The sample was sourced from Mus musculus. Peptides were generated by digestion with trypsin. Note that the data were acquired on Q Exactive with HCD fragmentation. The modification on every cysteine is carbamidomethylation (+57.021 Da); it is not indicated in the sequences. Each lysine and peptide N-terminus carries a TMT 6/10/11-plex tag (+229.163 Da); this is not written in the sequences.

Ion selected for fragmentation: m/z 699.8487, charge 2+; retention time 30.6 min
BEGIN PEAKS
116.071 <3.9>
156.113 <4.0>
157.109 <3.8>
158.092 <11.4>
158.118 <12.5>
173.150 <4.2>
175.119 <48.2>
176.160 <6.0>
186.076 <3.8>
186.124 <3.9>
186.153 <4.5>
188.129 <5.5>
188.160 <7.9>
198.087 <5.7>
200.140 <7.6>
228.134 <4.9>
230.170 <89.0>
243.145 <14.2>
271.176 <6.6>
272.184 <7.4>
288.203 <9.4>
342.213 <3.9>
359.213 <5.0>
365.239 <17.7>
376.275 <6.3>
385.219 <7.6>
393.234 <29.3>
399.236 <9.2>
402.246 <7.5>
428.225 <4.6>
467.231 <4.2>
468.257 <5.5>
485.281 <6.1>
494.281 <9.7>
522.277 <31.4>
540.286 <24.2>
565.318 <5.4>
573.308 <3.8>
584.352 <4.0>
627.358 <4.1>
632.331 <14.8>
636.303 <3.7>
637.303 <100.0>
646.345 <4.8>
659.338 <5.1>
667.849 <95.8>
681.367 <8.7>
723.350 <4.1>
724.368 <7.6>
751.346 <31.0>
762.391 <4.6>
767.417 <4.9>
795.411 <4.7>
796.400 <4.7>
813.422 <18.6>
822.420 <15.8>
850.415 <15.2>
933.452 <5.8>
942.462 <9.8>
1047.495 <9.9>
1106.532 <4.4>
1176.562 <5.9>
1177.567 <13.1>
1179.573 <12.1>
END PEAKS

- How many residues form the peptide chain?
  9 amino acid residues.

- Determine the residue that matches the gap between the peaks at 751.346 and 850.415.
  Taking the difference yields 99.069, in agreement with valine (V), residue mass 99.068.

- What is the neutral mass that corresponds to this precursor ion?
  1397.683 Da, from (m/z − 1.00728) × 2.

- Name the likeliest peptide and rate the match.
  YEN[+0.9840]NVM[+15.9949]NIR - very strong

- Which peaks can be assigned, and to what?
  y1-H2O: 157.109
y1-NH3: 158.092
y1: 175.119
whole tag: 230.170
y2-NH3: 271.176
y2: 288.203
a1: 365.239
y3-NH3: 385.219
b1: 393.234
y3: 402.246
y4-CH4SO: 485.281
a2: 494.281
b2: 522.277
y5-CH4SO: 584.352
b3: 637.303
parent-CH4SO++: 667.849
a4: 723.350
b4: 751.346
y6: 762.391
y7-CH4SO: 813.422
a5: 822.420
b5: 850.415
b6-CH4SO: 933.452
y8-CH4SO: 942.462
b7-CH4SO: 1047.495